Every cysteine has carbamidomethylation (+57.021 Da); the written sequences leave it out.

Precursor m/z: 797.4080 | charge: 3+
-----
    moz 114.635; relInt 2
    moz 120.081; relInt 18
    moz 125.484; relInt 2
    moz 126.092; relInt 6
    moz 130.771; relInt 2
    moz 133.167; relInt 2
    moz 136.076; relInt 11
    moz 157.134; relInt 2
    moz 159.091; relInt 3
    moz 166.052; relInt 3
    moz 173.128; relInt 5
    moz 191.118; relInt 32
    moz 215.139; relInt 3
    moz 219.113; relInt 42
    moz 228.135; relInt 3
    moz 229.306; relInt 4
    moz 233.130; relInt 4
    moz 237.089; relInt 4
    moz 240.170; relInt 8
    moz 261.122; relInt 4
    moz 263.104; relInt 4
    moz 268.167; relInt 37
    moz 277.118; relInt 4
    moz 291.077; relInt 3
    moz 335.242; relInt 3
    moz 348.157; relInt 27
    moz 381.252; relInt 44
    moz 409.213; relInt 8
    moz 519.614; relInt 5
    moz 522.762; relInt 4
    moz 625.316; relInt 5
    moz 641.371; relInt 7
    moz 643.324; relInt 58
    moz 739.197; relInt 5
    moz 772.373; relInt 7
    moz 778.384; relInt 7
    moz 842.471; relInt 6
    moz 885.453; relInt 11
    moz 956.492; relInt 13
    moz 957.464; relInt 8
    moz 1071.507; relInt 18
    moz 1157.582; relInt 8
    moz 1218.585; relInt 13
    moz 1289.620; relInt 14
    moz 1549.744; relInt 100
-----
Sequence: AFELPK[Acetyl]LPYAFDALEPHFDK (confidence 0.95)
Mods: acetylation on K6
Share of listed intensity explained: 84%
Backbone bonds with an ion: 11 of 19
Source protein: Superoxide dismutase [Mn/Fe] 1 (sodA, P0A0J1)
Protein positions: 2-21
Measured neutral mass: 2389.202 Da
Order taken from the database: A1-F2, L4-L7, P8-Y9, P16-H17, F18-K20
Matched peaks:
-----
    moz 114.635; relInt 2; assignment ?
    moz 120.081; relInt 18; assignment immonium F
    moz 125.484; relInt 2; assignment ?
    moz 126.092; relInt 6; assignment immonium K(ac)-NH3
    moz 130.771; relInt 2; assignment ?
    moz 133.167; relInt 2; assignment ?
    moz 136.076; relInt 11; assignment immonium Y
    moz 157.134; relInt 2; assignment ?
    moz 159.091; relInt 3; assignment ?
    moz 166.052; relInt 3; assignment ?
    moz 173.128; relInt 5; assignment ?
    moz 191.118; relInt 32; assignment a2
    moz 215.139; relInt 3; assignment ?
    moz 219.113; relInt 42; assignment b2
    moz 228.135; relInt 3; assignment ?
    moz 229.306; relInt 4; assignment ?
    moz 233.130; relInt 4; assignment ?
    moz 237.089; relInt 4; assignment ?
    moz 240.170; relInt 8; assignment internal PK[Acetyl]-CO
    moz 261.122; relInt 4; assignment ?
    moz 263.104; relInt 4; assignment internal FD
    moz 268.167; relInt 37; assignment internal PK[Acetyl]
    moz 277.118; relInt 4; assignment internal FE
    moz 291.077; relInt 3; assignment ?
    moz 335.242; relInt 3; assignment ?
    moz 348.157; relInt 27; assignment b3
    moz 381.252; relInt 44; assignment internal LPK[Acetyl]
    moz 409.213; relInt 8; assignment y3
    moz 519.614; relInt 5; assignment ?
    moz 522.762; relInt 4; assignment ?
    moz 625.316; relInt 5; assignment y5-H2O
    moz 641.371; relInt 7; assignment internal PK[Acetyl]LPY
    moz 643.324; relInt 58; assignment y5
    moz 739.197; relInt 5; assignment ?
    moz 772.373; relInt 7; assignment y6
    moz 778.384; relInt 7; assignment ?
    moz 842.471; relInt 6; assignment ?
    moz 885.453; relInt 11; assignment y7
    moz 956.492; relInt 13; assignment y8
    moz 957.464; relInt 8; assignment ?
    moz 1071.507; relInt 18; assignment y9
    moz 1157.582; relInt 8; assignment ?
    moz 1218.585; relInt 13; assignment y10
    moz 1289.620; relInt 14; assignment y11
    moz 1549.744; relInt 100; assignment y13
-----

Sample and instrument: Species: Staphylococcus aureus. Cleaved with trypsin. The experiment used Orbitrap Fusion Lumos as its mass spectrometer.